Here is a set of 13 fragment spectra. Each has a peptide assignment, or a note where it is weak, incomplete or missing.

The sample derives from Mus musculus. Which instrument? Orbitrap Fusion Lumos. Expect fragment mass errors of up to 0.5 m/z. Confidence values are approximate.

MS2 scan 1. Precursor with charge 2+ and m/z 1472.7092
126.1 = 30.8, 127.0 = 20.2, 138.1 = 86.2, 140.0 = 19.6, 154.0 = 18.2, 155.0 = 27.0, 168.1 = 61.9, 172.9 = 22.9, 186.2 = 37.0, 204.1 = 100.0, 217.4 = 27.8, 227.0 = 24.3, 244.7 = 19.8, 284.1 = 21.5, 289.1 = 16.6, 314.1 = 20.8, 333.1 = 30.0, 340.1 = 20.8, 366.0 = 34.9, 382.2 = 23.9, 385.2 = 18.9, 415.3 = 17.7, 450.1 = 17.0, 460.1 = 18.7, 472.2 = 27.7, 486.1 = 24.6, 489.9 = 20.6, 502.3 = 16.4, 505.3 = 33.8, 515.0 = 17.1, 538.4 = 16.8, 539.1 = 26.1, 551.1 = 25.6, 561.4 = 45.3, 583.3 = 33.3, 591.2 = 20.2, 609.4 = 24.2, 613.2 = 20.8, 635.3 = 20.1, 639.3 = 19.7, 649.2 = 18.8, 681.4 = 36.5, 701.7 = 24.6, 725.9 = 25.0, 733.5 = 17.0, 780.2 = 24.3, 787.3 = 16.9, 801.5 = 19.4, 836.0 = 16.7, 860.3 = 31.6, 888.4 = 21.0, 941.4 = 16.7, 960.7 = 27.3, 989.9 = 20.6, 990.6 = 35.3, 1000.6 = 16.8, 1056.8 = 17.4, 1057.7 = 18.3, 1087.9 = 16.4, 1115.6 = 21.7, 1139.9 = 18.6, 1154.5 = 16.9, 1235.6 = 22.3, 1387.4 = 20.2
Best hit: not identified
Precursor neutral mass: 2943.404 Da

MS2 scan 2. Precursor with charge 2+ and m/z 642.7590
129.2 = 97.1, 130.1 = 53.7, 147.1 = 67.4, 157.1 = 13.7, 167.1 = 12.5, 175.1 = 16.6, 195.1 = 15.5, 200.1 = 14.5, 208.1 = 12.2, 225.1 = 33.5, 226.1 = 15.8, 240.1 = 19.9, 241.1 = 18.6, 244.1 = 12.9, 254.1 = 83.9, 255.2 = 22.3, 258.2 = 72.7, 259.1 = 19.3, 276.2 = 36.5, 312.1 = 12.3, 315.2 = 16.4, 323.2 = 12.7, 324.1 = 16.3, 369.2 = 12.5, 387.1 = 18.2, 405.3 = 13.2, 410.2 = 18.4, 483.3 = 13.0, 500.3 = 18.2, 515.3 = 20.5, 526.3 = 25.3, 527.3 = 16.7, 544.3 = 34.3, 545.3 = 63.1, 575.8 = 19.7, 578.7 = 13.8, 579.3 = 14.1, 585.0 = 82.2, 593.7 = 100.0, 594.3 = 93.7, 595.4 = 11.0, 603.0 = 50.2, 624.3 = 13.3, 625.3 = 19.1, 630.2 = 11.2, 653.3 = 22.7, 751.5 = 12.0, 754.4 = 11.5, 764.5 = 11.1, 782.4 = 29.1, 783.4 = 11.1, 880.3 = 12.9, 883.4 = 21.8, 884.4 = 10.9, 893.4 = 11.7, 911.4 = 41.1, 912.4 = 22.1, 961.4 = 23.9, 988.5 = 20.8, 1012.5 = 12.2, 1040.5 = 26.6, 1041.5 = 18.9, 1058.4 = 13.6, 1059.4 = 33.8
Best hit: RPSS[Phospho]GGEEEEK 0.55; RPS[Phospho]SGGEEEEK 0.45
The site of the modification is ambiguous.
Taxon: Mus musculus
Precursor neutral mass: 1283.503 Da
Labelled peaks for the leading candidate:
a1 129.2
y1 147.1
b2 254.1
y2 276.2
b3-H2O 323.2
b3-NH3 324.1
y3-H2O 387.1
y3 405.3
b4-H3PO4 410.2
prec-H3PO4^2+ 593.7
b7-H3PO4 653.3
b7 751.5
b8-H3PO4 782.4
b8-H3PO4 isotope 783.4
b8 880.3
b9-H3PO4 911.4
b9-H3PO4 isotope 912.4
b10-H3PO4 1040.5
b10-H3PO4 isotope 1041.5

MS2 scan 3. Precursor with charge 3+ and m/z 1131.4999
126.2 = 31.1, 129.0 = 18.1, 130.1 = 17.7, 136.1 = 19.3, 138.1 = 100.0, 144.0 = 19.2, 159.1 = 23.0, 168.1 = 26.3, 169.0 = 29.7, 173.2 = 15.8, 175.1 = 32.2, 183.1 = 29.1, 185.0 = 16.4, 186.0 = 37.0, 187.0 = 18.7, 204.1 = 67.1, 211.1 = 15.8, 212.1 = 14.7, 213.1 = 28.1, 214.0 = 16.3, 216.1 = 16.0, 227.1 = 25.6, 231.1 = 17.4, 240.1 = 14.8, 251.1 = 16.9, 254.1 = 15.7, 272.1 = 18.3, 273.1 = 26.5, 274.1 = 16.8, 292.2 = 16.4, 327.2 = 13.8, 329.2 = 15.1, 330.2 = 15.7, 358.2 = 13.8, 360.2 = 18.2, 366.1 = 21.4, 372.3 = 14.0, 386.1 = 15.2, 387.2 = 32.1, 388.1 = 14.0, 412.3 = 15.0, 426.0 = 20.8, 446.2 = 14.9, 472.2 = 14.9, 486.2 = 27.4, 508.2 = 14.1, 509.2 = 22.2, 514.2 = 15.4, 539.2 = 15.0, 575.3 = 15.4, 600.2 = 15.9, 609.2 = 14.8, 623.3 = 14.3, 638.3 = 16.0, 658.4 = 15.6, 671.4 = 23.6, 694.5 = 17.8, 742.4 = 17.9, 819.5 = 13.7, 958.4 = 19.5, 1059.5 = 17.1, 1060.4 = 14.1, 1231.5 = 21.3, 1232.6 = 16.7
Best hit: not identified
Precursor neutral mass: 3391.478 Da

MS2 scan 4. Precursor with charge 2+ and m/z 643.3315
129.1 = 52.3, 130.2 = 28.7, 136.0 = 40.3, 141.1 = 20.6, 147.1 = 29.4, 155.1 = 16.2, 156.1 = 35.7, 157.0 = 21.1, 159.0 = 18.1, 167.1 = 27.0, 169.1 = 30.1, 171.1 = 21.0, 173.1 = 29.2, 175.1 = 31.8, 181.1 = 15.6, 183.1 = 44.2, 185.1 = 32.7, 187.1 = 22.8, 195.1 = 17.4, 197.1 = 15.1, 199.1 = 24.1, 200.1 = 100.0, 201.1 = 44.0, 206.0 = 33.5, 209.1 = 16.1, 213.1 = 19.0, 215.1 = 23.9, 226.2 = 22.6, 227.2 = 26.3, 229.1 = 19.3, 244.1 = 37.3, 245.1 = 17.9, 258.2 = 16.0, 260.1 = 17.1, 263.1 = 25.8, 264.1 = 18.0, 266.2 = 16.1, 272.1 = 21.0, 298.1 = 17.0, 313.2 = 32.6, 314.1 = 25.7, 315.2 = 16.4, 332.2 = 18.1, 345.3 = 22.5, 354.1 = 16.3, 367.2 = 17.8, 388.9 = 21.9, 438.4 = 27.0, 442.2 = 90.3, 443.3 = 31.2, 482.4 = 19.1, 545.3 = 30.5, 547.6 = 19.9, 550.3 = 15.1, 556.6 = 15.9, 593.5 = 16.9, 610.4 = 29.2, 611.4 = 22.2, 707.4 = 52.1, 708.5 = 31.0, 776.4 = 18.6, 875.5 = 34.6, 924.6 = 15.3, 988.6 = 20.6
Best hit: AQLVS[Phospho]PPAPPTK 0.99
Taxon: Mus musculus
Precursor neutral mass: 1284.648 Da
Labelled peaks:
y1-H2O 129.1
y1 147.1
b2-NH3 183.1
b2 200.1
b3 313.2
y3 or y7-H2O^2+ 345.3
y4 442.2
y4 isotope 443.3
y6 610.4
y7 707.4
y7 isotope 708.5
y8-H3PO4 776.4
y9-H3PO4 875.5
y10-H3PO4 988.6

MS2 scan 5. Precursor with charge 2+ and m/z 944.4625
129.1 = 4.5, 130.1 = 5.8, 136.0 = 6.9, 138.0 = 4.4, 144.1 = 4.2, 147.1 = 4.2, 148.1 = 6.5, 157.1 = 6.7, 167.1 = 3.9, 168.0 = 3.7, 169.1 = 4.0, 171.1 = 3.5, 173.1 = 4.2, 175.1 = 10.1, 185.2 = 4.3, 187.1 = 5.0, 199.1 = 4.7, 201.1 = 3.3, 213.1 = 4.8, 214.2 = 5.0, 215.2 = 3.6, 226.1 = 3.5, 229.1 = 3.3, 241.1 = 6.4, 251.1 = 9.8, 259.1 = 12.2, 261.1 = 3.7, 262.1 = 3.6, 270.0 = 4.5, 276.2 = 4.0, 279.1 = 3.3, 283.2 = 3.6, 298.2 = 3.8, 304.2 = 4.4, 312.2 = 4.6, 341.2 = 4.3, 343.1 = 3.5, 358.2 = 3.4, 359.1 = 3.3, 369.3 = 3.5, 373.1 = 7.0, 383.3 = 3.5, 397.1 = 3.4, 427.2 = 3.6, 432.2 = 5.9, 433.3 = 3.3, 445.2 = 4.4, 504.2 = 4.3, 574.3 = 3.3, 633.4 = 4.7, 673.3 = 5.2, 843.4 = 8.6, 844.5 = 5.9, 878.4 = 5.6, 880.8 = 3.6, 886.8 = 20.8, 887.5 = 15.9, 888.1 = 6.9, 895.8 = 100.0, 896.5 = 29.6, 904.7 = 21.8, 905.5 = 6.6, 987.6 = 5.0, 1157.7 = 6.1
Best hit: RFS[Phospho]MEGISNILQSGIR 0.99
Taxon: Mus musculus
Precursor neutral mass: 1886.910 Da
Labelled peaks:
a1 129.1
y1-H2O 157.1
y1 175.1
a2 276.2
b2 304.2
b3-H3PO4 373.1
y4 432.2
b4-H3PO4 504.2
a4 574.3
b5-H3PO4 633.4
y6 673.3
prec-H3PO4^2+ 895.8
y9 987.6
y11 1157.7

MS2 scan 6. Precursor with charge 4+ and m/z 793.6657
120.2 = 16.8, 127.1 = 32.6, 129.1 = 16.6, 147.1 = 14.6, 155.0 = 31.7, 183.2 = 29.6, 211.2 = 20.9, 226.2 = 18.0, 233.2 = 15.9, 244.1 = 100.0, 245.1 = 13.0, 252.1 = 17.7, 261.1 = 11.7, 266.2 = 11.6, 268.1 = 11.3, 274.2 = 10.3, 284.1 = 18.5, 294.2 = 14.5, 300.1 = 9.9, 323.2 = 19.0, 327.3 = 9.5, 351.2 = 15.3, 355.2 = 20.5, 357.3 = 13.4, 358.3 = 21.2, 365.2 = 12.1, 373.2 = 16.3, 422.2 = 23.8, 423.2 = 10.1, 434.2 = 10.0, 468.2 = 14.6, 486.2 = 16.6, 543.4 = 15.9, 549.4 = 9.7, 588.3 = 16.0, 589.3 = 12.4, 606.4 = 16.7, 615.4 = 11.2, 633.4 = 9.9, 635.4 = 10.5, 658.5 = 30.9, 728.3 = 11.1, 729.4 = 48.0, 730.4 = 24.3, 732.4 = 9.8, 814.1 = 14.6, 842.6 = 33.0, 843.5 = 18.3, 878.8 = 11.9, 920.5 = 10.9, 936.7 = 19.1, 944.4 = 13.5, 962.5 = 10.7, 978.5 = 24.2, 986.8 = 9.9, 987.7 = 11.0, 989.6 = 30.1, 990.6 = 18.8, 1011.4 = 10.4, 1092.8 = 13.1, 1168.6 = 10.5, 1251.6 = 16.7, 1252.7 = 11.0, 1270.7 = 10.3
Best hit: GPPVATT[Phospho]PPLPPHLSAEETPLFLADSVIPK 0.65; GPPVATTPPLPPHLSAEET[Phospho]PLFLADSVIPK 0.15; GPPVAT[Phospho]TPPLPPHLSAEETPLFLADSVIPK 0.10; GPPVATTPPLPPHLS[Phospho]AEETPLFLADSVIPK 0.05
The site of the modification is ambiguous.
Taxon: Mus musculus
Precursor neutral mass: 3170.634 Da
Labelled peaks for the leading candidate:
a2 127.1
y1-H2O 129.1
y1 147.1
b2 155.0
y2-H2O 226.2
y2 244.1
b3 252.1
b4 351.2
y3 357.3
y7^2+ 365.2
b5 422.2
y5 543.4
b7-H3PO4 606.4
y6 658.5
b14^2+ 728.3
y7 729.4
y7 isotope 730.4
y8 842.6
y8 isotope 843.5
b18^2+ 936.7
b19^2+ or b20-H3PO4^2+ 986.8
y9 989.6
y9 isotope 990.6
b10 1011.4

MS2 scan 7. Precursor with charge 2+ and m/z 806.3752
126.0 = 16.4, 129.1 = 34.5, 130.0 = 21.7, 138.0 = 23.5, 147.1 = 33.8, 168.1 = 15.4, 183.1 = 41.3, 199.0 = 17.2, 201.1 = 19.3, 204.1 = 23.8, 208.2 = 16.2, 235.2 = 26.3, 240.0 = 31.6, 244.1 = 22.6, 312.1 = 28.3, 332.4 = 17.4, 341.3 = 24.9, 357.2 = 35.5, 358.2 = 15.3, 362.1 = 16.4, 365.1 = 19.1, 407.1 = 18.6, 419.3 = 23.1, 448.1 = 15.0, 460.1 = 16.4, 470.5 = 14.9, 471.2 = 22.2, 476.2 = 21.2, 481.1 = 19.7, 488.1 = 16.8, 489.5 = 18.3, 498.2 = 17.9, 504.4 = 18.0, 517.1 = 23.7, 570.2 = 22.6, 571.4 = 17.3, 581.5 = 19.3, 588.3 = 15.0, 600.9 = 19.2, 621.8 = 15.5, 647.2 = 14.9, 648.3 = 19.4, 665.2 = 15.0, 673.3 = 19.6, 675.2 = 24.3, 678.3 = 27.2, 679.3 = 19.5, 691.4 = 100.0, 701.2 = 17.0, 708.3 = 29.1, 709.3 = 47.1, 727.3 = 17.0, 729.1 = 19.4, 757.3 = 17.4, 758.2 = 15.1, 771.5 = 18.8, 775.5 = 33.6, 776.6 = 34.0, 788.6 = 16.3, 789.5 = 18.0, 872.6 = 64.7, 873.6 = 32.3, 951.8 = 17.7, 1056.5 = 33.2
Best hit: LSEQDS[Phospho]PPPSHPLK 0.98
Taxon: Mus musculus
Precursor neutral mass: 1610.736 Da
Labelled peaks:
y1-H2O 129.1
y1 147.1
b2-H2O 183.1
b2 201.1
b3-H2O 312.1
y3 357.2
y5 581.5
y6 678.3
y7 775.5
y8 872.6
y8 isotope 873.6
y10-H3PO4 1056.5

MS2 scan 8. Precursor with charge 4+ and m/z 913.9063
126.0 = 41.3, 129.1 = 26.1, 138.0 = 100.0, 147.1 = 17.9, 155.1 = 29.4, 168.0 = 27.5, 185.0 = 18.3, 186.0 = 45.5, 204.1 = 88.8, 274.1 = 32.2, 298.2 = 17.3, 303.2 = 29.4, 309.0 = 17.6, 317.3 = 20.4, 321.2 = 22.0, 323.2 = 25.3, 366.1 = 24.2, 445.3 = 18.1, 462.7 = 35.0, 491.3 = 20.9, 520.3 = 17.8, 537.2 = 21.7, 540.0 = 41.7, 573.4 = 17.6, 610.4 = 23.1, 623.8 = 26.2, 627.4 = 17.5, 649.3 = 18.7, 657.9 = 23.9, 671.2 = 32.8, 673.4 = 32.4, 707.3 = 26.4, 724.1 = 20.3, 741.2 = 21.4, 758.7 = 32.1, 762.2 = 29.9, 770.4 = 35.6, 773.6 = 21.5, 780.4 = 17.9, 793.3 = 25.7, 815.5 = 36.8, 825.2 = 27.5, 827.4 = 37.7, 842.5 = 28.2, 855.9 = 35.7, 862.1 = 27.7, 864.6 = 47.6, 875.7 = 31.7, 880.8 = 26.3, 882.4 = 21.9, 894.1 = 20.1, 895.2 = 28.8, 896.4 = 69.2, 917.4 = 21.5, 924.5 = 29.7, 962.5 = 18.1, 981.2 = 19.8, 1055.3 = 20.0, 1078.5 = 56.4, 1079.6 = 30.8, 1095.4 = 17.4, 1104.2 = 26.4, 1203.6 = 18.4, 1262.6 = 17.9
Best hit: none found
Precursor neutral mass: 3651.596 Da

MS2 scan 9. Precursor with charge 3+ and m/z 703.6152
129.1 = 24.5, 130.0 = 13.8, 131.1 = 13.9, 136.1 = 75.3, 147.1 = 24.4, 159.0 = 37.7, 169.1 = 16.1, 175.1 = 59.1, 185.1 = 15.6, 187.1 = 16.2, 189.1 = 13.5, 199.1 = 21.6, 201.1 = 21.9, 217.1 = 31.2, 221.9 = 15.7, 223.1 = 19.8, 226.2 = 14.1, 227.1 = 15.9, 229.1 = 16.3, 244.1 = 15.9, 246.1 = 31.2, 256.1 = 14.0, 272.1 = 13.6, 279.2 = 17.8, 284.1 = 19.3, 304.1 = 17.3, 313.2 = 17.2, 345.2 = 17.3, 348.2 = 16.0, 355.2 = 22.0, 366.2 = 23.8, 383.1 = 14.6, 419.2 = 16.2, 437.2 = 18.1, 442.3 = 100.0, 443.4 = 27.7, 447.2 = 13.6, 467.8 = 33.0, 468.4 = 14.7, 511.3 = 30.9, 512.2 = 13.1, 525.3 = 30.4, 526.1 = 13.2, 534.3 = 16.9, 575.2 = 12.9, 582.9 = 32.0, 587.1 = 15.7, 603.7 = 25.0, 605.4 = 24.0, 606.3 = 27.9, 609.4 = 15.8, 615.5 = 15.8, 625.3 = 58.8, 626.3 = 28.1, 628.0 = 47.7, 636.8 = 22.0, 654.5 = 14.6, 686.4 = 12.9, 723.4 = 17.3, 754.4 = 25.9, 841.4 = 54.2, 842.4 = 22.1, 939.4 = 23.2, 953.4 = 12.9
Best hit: no reliable match
Precursor neutral mass: 2107.824 Da

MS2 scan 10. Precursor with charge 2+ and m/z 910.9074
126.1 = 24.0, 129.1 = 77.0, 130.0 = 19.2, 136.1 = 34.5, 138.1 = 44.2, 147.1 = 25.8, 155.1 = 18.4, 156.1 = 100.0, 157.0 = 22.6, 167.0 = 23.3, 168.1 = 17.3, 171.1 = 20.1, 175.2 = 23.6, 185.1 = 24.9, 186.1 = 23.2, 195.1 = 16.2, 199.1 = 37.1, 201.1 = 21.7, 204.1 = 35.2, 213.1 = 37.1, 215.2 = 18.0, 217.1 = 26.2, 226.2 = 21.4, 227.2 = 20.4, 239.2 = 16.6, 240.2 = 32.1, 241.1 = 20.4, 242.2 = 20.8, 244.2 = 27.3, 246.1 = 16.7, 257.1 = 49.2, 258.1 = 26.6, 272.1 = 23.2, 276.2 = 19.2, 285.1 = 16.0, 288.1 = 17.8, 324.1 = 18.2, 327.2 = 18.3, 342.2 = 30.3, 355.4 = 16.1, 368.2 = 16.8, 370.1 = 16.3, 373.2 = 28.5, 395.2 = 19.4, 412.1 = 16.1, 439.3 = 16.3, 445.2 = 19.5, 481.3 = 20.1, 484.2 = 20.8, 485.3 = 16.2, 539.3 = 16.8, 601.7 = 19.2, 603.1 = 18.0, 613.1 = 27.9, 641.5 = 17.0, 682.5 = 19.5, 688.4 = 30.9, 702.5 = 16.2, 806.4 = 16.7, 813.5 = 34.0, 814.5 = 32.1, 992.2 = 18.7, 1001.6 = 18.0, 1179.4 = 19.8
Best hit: unassigned
Precursor neutral mass: 1819.800 Da

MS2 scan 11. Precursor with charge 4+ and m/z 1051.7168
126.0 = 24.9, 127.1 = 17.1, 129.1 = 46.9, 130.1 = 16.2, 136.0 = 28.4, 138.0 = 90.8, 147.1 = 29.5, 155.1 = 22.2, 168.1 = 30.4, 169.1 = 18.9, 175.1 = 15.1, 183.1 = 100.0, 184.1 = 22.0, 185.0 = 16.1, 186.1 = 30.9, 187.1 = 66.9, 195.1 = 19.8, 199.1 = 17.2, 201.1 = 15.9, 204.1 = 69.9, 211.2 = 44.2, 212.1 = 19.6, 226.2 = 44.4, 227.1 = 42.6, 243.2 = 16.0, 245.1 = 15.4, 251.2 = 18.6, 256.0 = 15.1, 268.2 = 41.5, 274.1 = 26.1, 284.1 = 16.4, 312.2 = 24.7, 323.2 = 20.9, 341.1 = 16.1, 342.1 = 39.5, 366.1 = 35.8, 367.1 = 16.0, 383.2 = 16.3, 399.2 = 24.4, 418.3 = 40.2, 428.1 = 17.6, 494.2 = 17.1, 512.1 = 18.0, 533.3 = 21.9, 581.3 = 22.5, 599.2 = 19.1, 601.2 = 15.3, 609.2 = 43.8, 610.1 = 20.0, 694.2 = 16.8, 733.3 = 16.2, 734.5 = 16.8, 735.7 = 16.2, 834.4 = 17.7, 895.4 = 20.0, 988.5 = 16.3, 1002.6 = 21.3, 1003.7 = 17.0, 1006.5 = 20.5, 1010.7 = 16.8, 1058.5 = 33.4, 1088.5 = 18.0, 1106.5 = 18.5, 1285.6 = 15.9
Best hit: no confident match
Precursor neutral mass: 4202.838 Da

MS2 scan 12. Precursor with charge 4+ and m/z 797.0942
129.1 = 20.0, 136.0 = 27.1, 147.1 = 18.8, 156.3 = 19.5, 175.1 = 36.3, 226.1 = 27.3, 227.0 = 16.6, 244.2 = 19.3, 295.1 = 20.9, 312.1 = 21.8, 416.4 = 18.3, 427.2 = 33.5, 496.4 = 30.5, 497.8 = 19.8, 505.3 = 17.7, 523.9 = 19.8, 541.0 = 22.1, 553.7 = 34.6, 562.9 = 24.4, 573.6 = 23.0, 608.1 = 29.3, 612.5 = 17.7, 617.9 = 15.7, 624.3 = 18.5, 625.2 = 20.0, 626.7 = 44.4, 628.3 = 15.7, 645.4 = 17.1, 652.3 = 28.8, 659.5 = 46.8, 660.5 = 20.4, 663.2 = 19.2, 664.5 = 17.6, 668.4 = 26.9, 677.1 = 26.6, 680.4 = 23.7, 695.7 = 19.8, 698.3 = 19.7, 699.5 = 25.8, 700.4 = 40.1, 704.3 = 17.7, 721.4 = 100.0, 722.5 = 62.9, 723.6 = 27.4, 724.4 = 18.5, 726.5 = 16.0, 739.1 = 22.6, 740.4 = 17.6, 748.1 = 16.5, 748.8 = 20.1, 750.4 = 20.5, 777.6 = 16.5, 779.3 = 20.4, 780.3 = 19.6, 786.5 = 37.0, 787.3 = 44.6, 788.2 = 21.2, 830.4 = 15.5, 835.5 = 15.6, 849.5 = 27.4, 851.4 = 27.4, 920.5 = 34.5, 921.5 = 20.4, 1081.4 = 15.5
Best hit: EDSSGMHHENQTYPPYS[Phospho]PQAQPQAIHR 0.80; EDSSGMHHENQTYPPY[Phospho]SPQAQPQAIHR 0.15
The site of the modification is ambiguous.
Taxon: Mus musculus
Precursor neutral mass: 3184.348 Da
Labelled peaks for the leading candidate:
immonium Y 136.0
y1 175.1
y2-NH3 295.1
y2 312.1
y4 496.4
b10^2+ 562.9
y5 624.3
b11^2+ 626.7
y6-NH3 704.3
y6 721.4
y13^2+ 787.3
y14^2+ 835.5
y7 849.5
y8 920.5
y8 isotope 921.5

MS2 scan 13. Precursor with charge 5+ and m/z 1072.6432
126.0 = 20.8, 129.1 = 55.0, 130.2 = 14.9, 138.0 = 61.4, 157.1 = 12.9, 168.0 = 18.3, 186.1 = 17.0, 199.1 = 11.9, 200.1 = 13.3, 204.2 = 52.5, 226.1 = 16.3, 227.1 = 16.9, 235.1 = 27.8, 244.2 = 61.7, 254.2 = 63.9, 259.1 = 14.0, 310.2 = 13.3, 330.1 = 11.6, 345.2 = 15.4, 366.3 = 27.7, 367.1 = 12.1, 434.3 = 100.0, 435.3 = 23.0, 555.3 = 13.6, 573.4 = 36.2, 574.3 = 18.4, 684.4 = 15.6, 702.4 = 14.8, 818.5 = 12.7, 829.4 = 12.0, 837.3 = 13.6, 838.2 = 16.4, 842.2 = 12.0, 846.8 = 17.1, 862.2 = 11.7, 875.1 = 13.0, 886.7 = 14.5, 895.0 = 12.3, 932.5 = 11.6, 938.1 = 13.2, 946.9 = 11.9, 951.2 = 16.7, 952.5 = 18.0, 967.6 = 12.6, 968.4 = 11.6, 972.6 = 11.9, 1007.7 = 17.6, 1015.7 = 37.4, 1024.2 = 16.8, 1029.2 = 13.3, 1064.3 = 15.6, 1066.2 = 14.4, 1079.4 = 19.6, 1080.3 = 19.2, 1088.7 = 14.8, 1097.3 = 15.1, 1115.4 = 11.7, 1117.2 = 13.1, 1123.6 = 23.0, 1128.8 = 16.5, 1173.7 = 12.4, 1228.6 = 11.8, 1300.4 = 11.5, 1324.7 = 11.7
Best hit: no confident match
Precursor neutral mass: 5358.180 Da